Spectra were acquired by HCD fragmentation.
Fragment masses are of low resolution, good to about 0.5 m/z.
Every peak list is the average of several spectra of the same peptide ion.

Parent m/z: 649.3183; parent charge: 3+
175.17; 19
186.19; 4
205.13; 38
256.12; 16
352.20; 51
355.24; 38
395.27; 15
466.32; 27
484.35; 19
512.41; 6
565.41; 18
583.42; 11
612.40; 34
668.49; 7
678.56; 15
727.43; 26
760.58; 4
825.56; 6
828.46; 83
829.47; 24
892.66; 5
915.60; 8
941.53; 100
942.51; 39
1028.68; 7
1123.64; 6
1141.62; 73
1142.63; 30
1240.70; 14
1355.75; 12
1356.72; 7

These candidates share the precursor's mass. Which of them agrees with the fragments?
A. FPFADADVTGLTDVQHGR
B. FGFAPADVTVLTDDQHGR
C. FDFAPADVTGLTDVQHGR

Option B, FGFAPADVTVLTDDQHGR.

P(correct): 99%
Interpreted peaks: 175.17 (y1), 612.40 (y5), 727.43 (y6), 828.46 (y7), 941.53 (y8), 1141.62 (y10), 1240.70 (y11), 1355.75 (y12), 678.56 (y12(2+)), 205.13 (b2), 352.20 (b3), 1123.64 (y10-H2O), 395.27 (a4), 829.47 (y7 M+1), 942.51 (y8 M+1), 1142.63 (y10 M+1), 1356.72 (y12 M+1)